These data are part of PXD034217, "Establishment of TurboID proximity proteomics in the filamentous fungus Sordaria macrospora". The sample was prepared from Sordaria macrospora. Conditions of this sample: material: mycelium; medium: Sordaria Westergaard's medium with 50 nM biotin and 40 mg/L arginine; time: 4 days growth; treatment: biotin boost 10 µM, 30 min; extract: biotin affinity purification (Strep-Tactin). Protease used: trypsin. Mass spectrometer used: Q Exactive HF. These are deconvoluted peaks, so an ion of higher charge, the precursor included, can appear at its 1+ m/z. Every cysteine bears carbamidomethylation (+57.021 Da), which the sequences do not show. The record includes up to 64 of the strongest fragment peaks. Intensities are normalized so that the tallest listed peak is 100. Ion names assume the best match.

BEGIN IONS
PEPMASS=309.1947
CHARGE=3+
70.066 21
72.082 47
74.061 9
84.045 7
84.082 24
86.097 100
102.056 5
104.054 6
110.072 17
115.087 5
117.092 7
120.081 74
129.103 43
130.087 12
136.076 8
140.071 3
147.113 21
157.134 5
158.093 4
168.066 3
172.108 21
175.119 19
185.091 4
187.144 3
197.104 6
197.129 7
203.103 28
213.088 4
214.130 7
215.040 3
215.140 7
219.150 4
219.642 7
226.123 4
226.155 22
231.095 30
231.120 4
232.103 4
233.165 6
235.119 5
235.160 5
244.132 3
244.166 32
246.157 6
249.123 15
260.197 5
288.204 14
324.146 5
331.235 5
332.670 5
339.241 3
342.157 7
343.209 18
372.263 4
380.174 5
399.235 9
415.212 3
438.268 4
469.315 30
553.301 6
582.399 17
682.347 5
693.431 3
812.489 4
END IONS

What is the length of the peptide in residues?
Number of residues: 8.

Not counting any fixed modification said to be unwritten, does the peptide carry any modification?
Negative.

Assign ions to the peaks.
147.113 (y1) | 74.061 (y1^2) | 244.166 (y2) | 372.263 (y3) | 469.315 (y4) | 235.160 (y4^2) | 582.399 (y5) | 812.489 (y7) | 215.140 (b2) | 129.103 (y1-H2O) | 130.087 (y1-NH3) | 226.155 (y2-H2O) | 693.431 (y6-H2O) | 197.129 (b2-H2O) | 187.144 (a2) | 339.241 (internal LPK) | 70.066 (imm P) | 84.045 (imm E-H2O) | 84.082 (imm K-NH3) | 86.097 (imm L/I) | 102.056 (imm E)

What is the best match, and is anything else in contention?
LTELPKPK
Confidence: 0.99

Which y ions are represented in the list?
y1, y2, y3, y4, y5 and y7.